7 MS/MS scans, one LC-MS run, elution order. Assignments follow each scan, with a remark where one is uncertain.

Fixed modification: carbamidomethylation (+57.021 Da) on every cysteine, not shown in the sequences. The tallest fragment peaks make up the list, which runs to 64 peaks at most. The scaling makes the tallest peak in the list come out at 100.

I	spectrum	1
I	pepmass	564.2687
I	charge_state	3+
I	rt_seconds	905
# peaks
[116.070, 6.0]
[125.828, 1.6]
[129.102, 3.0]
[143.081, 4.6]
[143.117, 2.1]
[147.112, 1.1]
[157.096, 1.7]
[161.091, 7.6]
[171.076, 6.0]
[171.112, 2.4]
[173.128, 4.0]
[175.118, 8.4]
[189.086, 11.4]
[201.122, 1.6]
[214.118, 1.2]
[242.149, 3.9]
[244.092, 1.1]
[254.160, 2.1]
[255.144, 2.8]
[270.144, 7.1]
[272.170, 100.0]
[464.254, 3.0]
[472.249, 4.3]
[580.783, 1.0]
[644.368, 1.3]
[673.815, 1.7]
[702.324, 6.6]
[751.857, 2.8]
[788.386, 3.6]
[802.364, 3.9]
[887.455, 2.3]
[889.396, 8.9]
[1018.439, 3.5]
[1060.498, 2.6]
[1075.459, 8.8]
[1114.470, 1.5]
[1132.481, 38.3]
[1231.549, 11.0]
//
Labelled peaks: 175.118 (y1 +R), 272.170 (y2 +P), 580.783 (y11^2), 673.815 (y13^2 +GE), 702.324 (y14^2 +G), 751.857 (y15^2 +V), 189.086 (b2 +ST), 254.160 (y2-H2O), 255.144 (y2-NH3), 171.076 (b2-H2O), 270.144 (b3-H2O), 161.091 (a2), 129.102 (int VG-CO), 157.096 (int VG), 173.128 (int TV-CO), 201.122 (int TV), 214.118 (int VGG), 244.092 (int GGE), 472.249 (int DTVR)
Suggested sequence: STVGGESGSADTVRDPR, probability 90%

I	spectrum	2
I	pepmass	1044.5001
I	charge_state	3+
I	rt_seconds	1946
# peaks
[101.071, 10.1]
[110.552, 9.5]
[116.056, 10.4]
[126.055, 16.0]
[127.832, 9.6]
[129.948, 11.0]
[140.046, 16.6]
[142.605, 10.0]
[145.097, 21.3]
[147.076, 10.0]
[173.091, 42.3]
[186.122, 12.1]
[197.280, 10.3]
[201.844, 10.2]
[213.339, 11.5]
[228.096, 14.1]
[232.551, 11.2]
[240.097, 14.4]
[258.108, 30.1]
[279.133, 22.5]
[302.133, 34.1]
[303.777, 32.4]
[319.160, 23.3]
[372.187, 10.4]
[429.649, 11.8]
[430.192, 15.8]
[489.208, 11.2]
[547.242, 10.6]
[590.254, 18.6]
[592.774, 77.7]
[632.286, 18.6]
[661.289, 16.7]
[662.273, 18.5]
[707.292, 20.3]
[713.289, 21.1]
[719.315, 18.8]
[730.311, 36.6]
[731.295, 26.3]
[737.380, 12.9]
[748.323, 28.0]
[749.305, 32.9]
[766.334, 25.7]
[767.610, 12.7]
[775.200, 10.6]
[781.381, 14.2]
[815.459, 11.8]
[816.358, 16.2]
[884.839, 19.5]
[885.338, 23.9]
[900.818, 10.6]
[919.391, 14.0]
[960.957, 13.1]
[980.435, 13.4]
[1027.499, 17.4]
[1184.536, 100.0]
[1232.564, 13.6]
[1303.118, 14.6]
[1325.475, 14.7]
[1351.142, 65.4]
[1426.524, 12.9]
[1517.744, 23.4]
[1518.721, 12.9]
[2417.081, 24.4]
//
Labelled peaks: 1517.744 (y26^2)
Suggested sequence: PTPAWRPSGEPSTDCRDHLM[Oxidation]AVKSTYR, probability 25% / NDVTN[Deamidated]LLMIKECSLCYGGMAPTTVMALK, probability 5% / something else, probability 70%

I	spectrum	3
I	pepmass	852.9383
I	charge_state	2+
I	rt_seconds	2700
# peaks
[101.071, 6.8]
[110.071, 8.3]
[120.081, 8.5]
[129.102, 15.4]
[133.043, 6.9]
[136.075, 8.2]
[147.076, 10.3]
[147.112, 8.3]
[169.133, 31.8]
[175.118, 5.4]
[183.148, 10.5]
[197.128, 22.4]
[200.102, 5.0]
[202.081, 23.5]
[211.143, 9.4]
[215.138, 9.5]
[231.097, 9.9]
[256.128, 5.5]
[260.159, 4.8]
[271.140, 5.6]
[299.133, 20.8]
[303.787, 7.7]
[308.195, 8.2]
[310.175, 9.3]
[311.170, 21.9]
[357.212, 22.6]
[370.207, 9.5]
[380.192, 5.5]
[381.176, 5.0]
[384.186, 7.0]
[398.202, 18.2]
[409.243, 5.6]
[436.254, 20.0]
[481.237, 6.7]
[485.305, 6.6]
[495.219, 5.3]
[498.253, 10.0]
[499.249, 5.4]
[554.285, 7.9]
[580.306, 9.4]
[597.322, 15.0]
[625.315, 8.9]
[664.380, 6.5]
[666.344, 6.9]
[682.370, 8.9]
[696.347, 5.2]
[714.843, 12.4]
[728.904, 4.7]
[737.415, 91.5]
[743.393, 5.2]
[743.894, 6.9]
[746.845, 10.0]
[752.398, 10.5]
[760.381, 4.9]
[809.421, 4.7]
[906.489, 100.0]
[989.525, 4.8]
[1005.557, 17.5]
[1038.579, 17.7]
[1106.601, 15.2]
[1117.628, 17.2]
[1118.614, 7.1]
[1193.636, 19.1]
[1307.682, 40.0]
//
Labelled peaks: 147.112 (y1 +K), 310.175 (y2 +Y), 409.243 (y3 +V), 625.315 (y5 +SE), 696.347 (y6 +A), 906.489 (y8 +PI), 1005.557 (y9 +V), 1106.601 (y10 +T), 1193.636 (y11 +S), 597.322 (y11^2), 1307.682 (y12 +N), 752.398 (y14^2 +PV), 809.421 (y15^2 +N), 202.081 (b2 +SN), 299.133 (b3 +P), 398.202 (b4 +V), 129.102 (y1-H2O), 743.393 (y14-H2O^2), 743.894 (y14-NH3^2), 380.192 (b4-H2O), 381.176 (b4-NH3), 495.219 (b5-NH3), 271.140 (a3), 370.207 (a4), 169.133 (int PV-CO), 183.148 (int PI-CO), 197.128 (int PV), 211.143 (int PI), 311.170 (int NPV), 498.253 (int PIASE), 499.249 (int PVNST), 136.075 (imm. Y)
Suggested sequence: SNPVNSTVPIASEVYK, probability 99%

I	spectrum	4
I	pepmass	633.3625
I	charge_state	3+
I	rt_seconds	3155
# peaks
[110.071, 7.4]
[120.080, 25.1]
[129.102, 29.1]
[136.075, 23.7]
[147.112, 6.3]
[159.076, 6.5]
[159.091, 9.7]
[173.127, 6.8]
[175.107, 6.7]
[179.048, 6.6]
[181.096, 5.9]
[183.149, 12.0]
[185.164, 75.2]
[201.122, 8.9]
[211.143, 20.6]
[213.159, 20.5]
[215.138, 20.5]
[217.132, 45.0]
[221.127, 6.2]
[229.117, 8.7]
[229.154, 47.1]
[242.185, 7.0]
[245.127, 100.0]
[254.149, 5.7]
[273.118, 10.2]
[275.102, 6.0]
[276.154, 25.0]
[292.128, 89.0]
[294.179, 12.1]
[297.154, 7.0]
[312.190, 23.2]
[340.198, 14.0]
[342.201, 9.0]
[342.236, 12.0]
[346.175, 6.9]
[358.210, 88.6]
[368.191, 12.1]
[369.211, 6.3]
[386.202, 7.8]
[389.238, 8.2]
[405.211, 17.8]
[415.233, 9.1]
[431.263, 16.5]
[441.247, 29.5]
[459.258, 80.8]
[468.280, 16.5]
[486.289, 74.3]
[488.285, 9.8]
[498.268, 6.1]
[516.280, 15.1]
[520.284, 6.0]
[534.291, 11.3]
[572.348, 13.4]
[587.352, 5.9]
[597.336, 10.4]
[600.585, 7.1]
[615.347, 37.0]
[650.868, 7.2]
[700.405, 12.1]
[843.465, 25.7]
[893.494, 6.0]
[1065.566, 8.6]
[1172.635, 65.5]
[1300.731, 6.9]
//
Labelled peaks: 572.348 (y5), 700.405 (y6 +Q), 1172.635 (y10), 1300.731 (y11 +K), 650.868 (y11^2), 843.465 (y16^2), 213.159 (b2 +LV), 185.164 (a2), 242.185 (a3), 120.080 (imm. F)
Suggested sequence: LVGGASLKPEFVQIVNAR, probability 80% / something else, probability 20%

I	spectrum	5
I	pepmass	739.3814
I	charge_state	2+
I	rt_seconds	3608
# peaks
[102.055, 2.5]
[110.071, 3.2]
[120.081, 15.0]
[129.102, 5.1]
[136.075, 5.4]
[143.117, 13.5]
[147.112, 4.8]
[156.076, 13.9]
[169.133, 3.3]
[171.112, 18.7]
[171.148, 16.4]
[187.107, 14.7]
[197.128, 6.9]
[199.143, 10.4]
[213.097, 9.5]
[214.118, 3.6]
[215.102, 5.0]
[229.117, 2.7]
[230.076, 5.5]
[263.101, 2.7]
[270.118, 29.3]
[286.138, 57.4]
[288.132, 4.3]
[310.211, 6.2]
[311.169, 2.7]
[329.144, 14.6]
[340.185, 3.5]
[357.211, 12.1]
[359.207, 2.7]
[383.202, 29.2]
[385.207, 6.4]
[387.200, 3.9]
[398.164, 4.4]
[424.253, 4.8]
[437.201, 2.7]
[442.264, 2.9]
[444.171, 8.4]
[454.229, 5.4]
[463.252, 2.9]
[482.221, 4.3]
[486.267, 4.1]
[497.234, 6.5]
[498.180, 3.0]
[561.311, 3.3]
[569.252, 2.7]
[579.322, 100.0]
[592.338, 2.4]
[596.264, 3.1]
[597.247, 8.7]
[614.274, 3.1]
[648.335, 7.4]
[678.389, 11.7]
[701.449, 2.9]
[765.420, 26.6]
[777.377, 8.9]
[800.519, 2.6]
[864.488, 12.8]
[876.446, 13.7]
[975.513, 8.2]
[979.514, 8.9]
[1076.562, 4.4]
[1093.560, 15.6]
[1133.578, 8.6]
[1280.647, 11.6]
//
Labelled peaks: 156.076 (y1 +H), 213.097 (y2 +G), 270.118 (y3 +G), 383.202 (y4 +I), 579.322 (y6 +PV), 678.389 (y7 +V), 765.420 (y8 +S), 864.488 (y9 +V), 979.514 (y10 +D), 1093.560 (y11 +N), 171.112 (b2 +GL), 286.138 (b3 +D), 385.207 (b4 +V), 614.274 (b6 +ND), 482.221 (b5-NH3), 596.264 (b6-H2O), 597.247 (b6-NH3), 143.117 (a2), 357.211 (a4), 169.133 (int VP-CO), 187.107 (int VS), 197.128 (int VP), 214.118 (int VN), 215.102 (int DV), 229.117 (int LD), 230.076 (int ND), 310.211 (int PVI), 329.144 (int DVN), 424.253 (int PVIGG), 444.171 (int DVND), 110.071 (imm. H)
Suggested sequence: GLDVNDVSVPVIGGH, probability 99%

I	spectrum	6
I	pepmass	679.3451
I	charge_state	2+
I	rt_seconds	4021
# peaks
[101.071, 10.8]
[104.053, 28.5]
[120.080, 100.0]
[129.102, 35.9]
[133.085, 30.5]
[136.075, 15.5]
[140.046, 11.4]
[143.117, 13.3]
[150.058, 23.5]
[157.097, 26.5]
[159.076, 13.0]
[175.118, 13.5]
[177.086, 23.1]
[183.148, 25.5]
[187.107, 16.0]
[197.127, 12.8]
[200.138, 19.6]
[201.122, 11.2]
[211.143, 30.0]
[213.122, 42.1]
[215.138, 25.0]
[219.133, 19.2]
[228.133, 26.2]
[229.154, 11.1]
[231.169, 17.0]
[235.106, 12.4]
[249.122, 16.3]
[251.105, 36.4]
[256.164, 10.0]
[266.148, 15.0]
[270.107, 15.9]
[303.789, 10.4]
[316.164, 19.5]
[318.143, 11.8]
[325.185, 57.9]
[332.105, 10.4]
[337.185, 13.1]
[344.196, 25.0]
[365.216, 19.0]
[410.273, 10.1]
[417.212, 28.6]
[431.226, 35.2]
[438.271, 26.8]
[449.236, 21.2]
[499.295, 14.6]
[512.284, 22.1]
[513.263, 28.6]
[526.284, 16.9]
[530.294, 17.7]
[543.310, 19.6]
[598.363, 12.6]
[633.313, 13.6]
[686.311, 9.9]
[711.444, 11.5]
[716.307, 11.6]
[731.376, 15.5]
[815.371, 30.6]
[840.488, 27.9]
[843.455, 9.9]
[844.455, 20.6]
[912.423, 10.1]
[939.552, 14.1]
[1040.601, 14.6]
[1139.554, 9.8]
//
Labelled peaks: 219.133 (y2 +IS), 543.310 (y5 +PLN), 157.097 (b2 +GV), 256.164 (b3 +V), 815.371 (b8), 912.423 (b9 +P), 1139.554 (b11 +LN), 201.122 (y2-H2O), 526.284 (y5-NH3), 129.102 (a2)
Suggested sequence: GVVDSEDLPLNIS, probability 70% / something else, probability 30%

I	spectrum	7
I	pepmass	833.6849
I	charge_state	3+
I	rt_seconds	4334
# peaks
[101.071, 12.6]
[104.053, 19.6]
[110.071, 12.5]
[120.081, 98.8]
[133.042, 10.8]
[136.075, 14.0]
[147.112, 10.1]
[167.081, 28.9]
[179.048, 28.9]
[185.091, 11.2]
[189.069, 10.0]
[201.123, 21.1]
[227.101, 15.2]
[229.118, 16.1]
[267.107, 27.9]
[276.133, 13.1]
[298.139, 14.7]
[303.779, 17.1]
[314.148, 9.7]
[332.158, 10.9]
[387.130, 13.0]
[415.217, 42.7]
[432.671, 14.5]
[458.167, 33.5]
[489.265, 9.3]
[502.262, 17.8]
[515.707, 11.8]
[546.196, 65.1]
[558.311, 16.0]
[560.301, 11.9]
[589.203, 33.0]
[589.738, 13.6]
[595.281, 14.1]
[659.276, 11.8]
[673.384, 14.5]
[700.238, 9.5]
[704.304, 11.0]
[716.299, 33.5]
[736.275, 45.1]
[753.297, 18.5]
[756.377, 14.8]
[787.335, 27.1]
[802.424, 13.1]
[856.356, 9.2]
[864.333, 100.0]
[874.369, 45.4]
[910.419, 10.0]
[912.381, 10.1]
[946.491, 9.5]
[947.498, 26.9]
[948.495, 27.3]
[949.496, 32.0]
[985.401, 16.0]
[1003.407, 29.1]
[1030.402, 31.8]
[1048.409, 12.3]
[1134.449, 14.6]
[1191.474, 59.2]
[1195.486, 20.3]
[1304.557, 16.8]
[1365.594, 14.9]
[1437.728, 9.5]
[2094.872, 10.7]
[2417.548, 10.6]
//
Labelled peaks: 179.048 (y1 +C), 546.196 (y4 +HET), 659.276 (y5 +I), 716.299 (y6 +G), 787.335 (y7 +A), 874.369 (y8 +S), 1003.407 (y9 +E), 1134.449 (y10 +M), 1191.474 (y11 +G), 1304.557 (y12 +L), 387.130 (b3 +CPE), 458.167 (b4 +A), 589.203 (b5 +M), 736.275 (b6 +F), 864.333 (b7 +Q), 1048.409 (b9 +PS), 1195.486 (b10 +F), 1365.594 (b12 +LG), 856.356 (y8-H2O), 985.401 (y9-H2O), 2094.872 (y19-H2O), 1030.402 (b9-H2O), 133.042 (a1), 167.081 (int PS-H2O), 185.091 (int PS), 189.069 (int GM), 227.101 (int PE), 267.107 (int HE), 276.133 (int FQ), 298.139 (int PEA), 314.148 (int PSF-H2O), 332.158 (int PSF), 502.262 (int PSFLG), 704.304 (int PEAMFQ), 101.071 (imm. Q), 104.053 (imm. M), 110.071 (imm. H), 120.081 (imm. F)
Suggested sequence: CPEAMFQPSFLGMESAGIHETC, probability 98%

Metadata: Sample origin: Actinia fragacea. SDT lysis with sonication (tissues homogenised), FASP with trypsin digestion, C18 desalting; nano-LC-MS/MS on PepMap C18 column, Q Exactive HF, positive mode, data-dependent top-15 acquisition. Sample conditions: extract: SDT buffer protein extract, trypsin digest. Proteolysis: trypsin. These are HCD spectra acquired on Q Exactive HF.